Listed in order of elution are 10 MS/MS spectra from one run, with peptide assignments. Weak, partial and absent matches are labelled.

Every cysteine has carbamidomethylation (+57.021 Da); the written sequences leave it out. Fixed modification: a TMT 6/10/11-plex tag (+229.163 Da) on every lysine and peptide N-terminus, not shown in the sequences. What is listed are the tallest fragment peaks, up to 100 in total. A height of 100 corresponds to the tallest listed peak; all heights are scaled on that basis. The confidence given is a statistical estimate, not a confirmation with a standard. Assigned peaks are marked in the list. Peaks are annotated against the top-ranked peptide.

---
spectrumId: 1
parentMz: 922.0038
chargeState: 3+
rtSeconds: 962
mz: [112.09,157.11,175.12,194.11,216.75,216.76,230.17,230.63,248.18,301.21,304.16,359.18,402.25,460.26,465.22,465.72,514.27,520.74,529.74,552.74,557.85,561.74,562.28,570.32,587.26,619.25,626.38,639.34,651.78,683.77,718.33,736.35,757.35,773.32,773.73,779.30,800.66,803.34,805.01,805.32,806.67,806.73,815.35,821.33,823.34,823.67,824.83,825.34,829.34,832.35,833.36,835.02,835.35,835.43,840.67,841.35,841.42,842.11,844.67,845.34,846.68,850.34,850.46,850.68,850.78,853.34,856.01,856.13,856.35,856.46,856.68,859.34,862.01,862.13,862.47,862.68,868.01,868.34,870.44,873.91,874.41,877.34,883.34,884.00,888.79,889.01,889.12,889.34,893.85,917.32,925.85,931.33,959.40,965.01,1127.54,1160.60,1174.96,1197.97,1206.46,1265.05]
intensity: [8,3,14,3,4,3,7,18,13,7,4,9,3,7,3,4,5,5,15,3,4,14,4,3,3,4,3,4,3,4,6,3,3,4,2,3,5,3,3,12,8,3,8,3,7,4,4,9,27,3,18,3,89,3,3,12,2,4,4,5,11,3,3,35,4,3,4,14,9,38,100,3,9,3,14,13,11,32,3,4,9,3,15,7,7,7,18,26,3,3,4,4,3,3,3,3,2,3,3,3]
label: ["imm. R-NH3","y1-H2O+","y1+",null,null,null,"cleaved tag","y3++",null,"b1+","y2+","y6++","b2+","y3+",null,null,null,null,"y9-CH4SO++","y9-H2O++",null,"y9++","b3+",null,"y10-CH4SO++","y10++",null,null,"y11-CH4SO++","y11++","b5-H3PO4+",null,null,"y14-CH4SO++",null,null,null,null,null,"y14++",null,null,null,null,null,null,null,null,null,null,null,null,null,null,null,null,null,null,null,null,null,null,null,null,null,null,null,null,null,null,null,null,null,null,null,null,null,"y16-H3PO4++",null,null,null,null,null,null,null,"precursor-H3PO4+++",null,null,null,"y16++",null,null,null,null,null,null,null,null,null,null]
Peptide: ATCS(ph)SNGS(ph)GGEEDEM(ox)EAADRER isolated at M+1, 0.55; ATCSS(ph)NGS(ph)GGEEDEM(ox)EAADRER isolated at M+1, 0.35
The doubt is over which residue is modified.

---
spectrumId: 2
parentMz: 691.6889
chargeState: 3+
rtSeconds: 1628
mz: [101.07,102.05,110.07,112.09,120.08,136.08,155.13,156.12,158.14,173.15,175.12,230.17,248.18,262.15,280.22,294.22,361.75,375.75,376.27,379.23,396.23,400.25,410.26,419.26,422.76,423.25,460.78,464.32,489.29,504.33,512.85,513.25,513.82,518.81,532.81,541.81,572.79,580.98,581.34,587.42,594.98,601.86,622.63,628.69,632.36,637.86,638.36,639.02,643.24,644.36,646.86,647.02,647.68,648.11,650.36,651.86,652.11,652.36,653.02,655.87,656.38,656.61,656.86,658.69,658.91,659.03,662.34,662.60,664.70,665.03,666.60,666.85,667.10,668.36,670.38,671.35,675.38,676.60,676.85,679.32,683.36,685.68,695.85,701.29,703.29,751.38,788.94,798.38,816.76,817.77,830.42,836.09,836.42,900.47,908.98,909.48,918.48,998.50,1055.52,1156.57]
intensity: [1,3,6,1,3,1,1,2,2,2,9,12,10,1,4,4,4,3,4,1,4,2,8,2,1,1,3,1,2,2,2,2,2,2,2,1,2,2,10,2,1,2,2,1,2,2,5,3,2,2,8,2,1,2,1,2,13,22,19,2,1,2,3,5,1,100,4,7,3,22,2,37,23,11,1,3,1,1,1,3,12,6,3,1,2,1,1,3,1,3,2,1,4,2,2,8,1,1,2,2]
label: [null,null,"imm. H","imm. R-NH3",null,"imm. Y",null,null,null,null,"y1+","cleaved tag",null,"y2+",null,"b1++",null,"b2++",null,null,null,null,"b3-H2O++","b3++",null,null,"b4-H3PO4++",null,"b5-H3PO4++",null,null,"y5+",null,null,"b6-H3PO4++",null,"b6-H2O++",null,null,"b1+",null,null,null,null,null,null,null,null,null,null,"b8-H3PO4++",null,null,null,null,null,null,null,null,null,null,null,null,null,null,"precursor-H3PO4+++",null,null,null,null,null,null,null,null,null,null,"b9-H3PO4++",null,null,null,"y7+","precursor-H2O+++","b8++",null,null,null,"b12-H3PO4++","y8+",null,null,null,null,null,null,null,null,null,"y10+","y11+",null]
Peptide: KYST(ph)GSLN(deam)GLGGHSR, 0.85
PTMs: phosphorylation on T4 and deamidation on N8; Elemental formula: C80[13C]8H144N23[15N]2O30P; Explained intensity: 39%; Bonds covered: 10 of 14; Stretches of unproven order: S6-L7, G9-L10, G11-H13

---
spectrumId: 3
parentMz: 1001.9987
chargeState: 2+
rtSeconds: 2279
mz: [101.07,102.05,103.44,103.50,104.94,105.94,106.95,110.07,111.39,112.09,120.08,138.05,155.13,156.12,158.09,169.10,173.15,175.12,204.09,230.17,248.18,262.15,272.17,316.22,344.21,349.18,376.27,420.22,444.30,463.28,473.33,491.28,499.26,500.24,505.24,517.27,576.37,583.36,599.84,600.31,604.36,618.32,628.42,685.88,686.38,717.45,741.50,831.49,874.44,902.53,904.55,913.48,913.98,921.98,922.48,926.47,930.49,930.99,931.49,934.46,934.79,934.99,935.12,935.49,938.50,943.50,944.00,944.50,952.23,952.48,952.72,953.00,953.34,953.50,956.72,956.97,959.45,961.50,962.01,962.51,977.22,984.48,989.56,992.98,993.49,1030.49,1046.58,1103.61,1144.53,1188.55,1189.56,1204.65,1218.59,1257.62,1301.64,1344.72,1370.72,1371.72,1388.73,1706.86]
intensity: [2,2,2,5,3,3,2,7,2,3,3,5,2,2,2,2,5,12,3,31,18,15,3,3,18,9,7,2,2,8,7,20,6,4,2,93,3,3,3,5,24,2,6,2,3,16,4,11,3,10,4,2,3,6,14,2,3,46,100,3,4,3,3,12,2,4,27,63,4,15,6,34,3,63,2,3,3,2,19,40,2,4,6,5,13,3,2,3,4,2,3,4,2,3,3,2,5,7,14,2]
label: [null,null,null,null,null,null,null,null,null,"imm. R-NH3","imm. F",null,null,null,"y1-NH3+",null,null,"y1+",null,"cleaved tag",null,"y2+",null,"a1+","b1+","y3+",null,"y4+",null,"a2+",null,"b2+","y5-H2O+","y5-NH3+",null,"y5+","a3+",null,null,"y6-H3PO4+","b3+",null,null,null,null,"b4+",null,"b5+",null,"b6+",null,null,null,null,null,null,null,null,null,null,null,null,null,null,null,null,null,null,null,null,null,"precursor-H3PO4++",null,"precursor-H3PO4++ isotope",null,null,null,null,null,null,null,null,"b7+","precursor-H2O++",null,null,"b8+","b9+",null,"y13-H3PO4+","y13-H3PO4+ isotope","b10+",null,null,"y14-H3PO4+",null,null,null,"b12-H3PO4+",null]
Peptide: NFLLNASGGTTT(ph)PASSR, 0.80; NFLLNASGGTT(ph)TPASSR, 0.20
The doubt is over which residue is modified.

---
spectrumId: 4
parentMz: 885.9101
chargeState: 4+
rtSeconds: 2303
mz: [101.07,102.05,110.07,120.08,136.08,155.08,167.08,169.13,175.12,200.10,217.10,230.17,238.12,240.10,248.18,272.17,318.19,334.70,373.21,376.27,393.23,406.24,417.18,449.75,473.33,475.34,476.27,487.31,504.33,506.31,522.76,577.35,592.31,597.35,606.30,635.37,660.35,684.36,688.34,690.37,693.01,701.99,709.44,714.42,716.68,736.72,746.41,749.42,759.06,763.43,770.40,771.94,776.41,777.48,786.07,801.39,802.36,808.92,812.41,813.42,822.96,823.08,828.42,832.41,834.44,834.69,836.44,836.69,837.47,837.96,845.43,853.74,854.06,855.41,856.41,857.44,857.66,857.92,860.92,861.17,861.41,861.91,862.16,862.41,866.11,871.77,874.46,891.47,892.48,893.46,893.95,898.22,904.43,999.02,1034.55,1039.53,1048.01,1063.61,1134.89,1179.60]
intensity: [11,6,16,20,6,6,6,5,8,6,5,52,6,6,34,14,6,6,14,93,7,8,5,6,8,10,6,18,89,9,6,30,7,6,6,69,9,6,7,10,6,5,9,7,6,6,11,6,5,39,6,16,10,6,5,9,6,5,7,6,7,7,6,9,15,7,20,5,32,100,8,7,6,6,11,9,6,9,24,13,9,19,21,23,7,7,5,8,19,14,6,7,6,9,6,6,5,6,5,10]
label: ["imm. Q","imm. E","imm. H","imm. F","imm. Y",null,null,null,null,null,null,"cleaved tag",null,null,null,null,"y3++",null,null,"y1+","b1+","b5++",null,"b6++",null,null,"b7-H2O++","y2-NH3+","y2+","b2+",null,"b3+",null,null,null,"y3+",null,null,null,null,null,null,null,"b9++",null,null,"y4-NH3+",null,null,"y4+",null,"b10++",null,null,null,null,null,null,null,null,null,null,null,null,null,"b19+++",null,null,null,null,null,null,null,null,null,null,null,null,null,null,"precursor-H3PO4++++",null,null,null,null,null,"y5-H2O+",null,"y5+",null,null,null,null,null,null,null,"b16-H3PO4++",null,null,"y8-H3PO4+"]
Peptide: YLAPHSATKDTS(ph)S(ph)GSAAAS(ph)FEQMQK, 0.25; YLAPHSATKDTSS(ph)GS(ph)AAAS(ph)FEQMQK, 0.20; YLAPHSATKDTS(ph)SGS(ph)AAAS(ph)FEQMQK, 0.20; YLAPHSATKDT(ph)SS(ph)GSAAAS(ph)FEQMQK, 0.10
The doubt is over which residue is modified.

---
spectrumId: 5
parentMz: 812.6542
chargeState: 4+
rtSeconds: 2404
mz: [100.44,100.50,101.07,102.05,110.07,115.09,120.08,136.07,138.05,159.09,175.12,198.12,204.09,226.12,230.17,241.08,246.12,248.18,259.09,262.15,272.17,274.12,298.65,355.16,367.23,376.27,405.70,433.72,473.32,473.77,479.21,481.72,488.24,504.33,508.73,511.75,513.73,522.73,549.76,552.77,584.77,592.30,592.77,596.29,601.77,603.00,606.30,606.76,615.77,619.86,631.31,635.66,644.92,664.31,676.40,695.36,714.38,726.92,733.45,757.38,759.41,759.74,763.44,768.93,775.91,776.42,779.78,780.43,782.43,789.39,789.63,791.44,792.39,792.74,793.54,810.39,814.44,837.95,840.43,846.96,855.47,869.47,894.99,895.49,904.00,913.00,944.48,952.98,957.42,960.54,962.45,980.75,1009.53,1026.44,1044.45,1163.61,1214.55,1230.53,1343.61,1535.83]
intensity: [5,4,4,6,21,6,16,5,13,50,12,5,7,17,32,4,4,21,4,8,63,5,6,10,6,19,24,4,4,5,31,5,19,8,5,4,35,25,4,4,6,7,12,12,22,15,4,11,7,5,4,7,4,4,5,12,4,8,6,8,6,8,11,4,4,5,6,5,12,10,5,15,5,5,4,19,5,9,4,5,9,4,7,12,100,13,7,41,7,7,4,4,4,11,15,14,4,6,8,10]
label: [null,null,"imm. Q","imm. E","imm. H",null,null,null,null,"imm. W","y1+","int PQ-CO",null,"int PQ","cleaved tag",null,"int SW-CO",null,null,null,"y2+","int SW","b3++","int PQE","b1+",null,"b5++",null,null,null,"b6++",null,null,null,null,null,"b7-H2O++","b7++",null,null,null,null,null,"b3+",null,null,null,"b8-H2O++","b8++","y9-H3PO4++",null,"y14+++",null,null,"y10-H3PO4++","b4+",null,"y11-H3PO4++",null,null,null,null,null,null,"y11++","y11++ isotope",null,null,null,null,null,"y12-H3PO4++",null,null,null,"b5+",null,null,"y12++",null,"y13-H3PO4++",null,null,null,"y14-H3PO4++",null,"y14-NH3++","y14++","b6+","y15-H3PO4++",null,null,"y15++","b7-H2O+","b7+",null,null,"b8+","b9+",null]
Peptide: HNDVDM(ox)SWIPQETLNQINKAS(ph)PR, 0.99
PTMs: oxidation on M6 and phosphorylation on S21; Elemental formula: C131[13C]8H222N37[15N]2O46PS; Explained intensity: 61%; Bonds covered: 12 of 22; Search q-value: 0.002; Stretches of unproven order: N2-D3, P10-Q11, T13-S21

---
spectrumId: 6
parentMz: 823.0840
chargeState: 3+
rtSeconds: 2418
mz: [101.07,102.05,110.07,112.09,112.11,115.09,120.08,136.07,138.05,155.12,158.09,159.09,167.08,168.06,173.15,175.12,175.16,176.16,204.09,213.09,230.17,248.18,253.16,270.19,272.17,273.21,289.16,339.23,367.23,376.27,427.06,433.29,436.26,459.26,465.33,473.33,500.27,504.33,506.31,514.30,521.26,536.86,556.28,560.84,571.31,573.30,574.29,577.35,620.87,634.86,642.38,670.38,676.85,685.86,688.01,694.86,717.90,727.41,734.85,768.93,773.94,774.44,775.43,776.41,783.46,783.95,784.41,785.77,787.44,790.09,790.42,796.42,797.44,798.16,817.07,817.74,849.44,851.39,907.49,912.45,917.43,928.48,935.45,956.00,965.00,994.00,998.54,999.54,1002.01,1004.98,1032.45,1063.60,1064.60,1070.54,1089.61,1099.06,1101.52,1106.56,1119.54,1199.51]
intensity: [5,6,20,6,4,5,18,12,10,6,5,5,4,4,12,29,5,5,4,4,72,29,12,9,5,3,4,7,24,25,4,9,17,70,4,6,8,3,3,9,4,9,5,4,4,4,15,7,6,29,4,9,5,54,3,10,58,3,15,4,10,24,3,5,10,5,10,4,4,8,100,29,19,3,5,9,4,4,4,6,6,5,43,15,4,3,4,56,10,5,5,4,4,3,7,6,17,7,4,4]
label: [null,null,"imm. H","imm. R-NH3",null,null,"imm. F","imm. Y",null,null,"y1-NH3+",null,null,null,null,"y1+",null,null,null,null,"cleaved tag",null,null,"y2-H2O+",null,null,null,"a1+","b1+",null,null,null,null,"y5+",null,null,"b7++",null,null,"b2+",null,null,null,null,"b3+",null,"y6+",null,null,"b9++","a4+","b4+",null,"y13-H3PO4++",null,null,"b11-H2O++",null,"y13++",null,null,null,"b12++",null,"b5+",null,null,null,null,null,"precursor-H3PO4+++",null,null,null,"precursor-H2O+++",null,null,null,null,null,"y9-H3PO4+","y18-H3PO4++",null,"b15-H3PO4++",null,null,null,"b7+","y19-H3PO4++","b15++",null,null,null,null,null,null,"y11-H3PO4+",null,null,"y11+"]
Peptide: HFGVLTDLRPSPT(ph)YN(deam)GGGLR, 0.90
PTMs: phosphorylation on T13 and deamidation on N15; Elemental formula: C104[13C]4H169N29[15N]O34P; Explained intensity: 58%; Bonds covered: 11 of 19; Stretches of unproven order: T6-D7, L8-R9, P10-P12, T13-Y14, G16-L19

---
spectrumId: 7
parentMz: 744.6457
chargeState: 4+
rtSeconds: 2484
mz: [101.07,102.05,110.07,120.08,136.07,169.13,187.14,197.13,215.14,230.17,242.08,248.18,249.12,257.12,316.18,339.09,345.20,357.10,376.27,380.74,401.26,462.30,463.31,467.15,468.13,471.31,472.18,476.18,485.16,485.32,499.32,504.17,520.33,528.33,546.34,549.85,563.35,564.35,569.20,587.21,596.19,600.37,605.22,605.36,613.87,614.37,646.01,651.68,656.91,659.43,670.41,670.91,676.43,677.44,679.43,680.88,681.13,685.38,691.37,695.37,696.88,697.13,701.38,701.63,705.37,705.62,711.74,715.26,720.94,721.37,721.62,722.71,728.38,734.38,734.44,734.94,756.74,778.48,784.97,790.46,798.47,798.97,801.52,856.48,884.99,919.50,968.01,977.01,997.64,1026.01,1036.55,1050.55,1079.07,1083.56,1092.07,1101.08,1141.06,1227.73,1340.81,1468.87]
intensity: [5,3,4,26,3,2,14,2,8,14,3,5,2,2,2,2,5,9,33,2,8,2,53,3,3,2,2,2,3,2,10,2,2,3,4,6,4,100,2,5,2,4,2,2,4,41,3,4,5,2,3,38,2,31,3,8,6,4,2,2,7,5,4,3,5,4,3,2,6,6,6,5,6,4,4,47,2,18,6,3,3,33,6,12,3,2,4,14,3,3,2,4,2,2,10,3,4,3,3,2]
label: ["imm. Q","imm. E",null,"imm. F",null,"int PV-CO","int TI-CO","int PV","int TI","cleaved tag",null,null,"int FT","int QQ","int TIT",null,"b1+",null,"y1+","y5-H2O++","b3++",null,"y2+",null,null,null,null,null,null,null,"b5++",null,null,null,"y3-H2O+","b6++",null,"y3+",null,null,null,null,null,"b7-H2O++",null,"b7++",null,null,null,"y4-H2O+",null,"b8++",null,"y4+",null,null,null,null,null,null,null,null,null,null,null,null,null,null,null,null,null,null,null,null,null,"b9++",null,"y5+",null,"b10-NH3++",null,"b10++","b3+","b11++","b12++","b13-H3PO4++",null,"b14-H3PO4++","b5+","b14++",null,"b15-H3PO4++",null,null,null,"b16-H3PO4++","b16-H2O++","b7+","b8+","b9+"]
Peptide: DVKPVTEIQQN(deam)GS(ph)DFTITSK, 0.90
PTMs: deamidation on N11 and phosphorylation on S13; Elemental formula: C119[13C]12H215N27[15N]3O45P; Explained intensity: 73%; Bonds covered: 16 of 19; Stretches of unproven order: V2-K3, P4-V5, S13-D14

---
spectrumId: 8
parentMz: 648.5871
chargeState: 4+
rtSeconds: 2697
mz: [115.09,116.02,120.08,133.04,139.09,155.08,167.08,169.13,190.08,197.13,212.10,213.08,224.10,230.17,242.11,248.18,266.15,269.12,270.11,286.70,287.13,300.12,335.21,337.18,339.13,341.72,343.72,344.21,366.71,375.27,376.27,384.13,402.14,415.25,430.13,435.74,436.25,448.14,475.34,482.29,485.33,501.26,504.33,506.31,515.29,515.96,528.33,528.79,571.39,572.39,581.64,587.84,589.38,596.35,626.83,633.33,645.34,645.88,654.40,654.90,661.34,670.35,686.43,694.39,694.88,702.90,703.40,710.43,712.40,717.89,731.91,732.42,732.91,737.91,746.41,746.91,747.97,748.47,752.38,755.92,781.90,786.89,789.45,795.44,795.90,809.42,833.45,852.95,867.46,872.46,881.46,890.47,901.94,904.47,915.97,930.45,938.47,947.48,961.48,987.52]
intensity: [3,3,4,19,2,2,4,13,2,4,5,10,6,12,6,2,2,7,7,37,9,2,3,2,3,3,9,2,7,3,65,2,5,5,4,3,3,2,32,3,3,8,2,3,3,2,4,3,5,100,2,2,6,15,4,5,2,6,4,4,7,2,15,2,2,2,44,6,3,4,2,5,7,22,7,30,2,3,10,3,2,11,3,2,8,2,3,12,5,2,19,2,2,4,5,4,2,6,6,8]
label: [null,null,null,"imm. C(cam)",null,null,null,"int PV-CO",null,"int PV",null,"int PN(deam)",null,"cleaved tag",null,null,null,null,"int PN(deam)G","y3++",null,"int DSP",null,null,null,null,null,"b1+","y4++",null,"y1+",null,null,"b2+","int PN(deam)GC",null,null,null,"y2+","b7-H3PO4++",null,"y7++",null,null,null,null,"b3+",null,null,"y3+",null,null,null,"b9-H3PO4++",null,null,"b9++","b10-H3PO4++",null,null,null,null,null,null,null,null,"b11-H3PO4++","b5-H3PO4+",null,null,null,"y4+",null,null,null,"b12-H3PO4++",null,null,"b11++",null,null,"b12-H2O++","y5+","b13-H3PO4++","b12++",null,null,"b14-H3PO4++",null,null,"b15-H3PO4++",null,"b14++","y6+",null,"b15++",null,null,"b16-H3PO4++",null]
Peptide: NAIS(ph)LPRLDVDSPN(deam)GCPVK, 0.90
PTMs: phosphorylation on S4 and deamidation on N14; Elemental formula: C103[13C]8H186N27[15N]2O37PS; Explained intensity: 67%; Bonds covered: 12 of 18; Stretches of unproven order: S4-D9, V10-D11

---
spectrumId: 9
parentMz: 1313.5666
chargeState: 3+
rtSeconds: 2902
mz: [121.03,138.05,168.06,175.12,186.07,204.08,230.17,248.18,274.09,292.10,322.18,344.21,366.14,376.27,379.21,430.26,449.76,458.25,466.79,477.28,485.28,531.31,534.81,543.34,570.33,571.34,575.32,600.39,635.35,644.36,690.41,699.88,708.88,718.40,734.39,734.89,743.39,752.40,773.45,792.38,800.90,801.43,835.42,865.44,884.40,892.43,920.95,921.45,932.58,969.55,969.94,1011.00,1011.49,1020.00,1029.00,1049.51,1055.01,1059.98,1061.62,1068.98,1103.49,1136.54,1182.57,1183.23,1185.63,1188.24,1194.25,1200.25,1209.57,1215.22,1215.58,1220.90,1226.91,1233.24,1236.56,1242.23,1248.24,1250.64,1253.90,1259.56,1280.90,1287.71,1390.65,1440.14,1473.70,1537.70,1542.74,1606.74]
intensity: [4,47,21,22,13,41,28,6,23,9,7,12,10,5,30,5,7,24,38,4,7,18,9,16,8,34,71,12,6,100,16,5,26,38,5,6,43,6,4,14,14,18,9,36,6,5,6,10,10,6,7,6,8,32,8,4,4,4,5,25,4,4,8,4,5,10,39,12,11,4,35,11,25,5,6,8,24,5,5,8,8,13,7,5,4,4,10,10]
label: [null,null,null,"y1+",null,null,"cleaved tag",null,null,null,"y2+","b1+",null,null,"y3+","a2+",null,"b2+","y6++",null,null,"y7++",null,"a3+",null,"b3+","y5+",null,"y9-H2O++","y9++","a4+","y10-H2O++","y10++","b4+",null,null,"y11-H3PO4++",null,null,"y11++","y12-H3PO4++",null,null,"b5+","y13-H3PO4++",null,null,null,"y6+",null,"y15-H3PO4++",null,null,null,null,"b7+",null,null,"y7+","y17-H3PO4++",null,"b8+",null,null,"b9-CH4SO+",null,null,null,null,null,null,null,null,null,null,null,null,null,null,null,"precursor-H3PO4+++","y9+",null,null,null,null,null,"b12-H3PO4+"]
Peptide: NNIFM(ox)PSSLCQS(ph)PTGNS(ph)DS(ph)EPEEKPVGFR, 0.90; NNIFM(ox)PSS(ph)LCQSPTGNS(ph)DS(ph)EPEEKPVGFR, 0.05
The doubt is over which residue is modified.
PTMs: oxidation on M5, phosphorylation on S12, phosphorylation on S17 and phosphorylation on S19; Elemental formula: C152[13C]8H253N40[15N]2O63P3S2; Explained intensity: 53%; Bonds covered: 16 of 28; Stretches of unproven order: P6-S7, L9-D18, P21-E22, P25-V26

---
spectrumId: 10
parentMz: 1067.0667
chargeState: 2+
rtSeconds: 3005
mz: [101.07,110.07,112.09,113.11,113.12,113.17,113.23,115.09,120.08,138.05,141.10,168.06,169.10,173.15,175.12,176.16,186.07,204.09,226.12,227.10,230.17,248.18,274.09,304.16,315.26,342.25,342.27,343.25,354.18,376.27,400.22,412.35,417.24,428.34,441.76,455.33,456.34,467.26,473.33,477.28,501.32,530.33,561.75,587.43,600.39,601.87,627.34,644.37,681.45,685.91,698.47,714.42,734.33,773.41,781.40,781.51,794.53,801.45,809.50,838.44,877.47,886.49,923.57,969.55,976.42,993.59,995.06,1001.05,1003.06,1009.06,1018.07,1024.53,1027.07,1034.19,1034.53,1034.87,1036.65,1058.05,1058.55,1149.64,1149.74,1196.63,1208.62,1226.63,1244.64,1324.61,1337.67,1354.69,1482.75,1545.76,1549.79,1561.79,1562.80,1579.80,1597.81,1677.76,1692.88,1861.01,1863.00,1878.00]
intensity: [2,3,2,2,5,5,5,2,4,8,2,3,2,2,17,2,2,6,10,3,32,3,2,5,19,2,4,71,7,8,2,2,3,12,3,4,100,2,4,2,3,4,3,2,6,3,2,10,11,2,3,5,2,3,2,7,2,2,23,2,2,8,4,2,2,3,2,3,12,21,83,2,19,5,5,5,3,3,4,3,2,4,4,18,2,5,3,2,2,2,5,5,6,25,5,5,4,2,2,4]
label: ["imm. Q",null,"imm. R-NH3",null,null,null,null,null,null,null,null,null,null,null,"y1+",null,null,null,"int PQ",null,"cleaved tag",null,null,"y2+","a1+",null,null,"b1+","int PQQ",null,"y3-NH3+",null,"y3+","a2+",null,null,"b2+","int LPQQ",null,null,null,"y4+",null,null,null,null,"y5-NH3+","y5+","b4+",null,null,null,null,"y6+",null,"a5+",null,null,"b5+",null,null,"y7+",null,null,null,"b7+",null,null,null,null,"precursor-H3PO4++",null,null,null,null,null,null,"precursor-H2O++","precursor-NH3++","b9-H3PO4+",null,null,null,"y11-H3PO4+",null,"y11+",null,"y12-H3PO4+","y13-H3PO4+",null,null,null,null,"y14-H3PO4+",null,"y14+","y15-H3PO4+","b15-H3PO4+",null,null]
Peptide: LLPQQPSSS(ph)LENLLER, 0.55; LLPQQPSS(ph)SLENLLER, 0.40
The doubt is over which residue is modified.

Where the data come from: The biological source of the sample is Danio rerio. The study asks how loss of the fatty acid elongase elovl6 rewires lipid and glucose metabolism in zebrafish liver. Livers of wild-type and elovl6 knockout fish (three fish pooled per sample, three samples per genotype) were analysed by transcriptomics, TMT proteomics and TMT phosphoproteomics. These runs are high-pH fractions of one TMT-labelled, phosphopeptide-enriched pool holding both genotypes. Sample details: material: liver; extract: IMAC phosphopeptide enrichment; tmt mix: wild type and elovl6 knockout livers. enzyme=trypsin. MS instrument: Q Exactive Plus | fragmentation: HCD.